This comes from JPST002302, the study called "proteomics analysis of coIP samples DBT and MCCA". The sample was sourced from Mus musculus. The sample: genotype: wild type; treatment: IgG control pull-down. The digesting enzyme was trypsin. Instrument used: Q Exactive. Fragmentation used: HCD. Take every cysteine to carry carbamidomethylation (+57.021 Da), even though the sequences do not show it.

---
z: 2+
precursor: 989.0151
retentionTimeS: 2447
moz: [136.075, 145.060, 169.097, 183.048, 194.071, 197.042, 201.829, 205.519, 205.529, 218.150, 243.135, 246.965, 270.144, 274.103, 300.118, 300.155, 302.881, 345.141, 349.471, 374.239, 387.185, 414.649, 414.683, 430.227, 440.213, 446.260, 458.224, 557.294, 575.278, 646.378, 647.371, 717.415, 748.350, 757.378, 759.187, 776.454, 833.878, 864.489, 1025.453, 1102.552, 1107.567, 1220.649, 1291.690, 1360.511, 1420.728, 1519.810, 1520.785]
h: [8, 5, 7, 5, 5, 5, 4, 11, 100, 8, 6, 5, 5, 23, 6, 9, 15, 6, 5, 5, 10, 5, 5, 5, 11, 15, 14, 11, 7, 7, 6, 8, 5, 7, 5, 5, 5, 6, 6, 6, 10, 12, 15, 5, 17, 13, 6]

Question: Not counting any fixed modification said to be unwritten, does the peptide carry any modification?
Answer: Yes, report deamidation on Q7.

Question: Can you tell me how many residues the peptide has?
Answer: A total of 19 residues.

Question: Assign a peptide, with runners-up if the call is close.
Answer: SGELAVQ[Deamidated]ALDQFATVVEAK (0.99)

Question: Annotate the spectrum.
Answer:
ion	m/z
y2 +AK	218.150
y4 +VE	446.260
y6 +TV	646.378
y7 +A	717.415
y8 +F	864.489
y10 +DQ	1107.567
y11 +L	1220.649
y12 +A	1291.690
y13 +Q[Deamidated]	1420.728
y14 +V	1519.810
b2 +SG	145.060
b3 +E	274.103
b4 +L	387.185
b5 +A	458.224
b6 +V	557.294
b8 +Q[Deamidated]A	757.378
b5-H2O	440.213
a5	430.227
internal-EL	243.135
internal-GEL	300.155

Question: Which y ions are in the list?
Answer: y2, y4, y6, y7, y8, y10, y11, y12, y13 and y14.

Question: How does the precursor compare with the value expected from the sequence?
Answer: By calculation the m/z is 989.0124, which means an error of +2.7 ppm.

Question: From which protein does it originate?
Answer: Very long-chain specific acyl-CoA dehydrogenase, mitochondrial (Acadvl, P50544), residues 533 to 551.

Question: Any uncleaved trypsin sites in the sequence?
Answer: None present.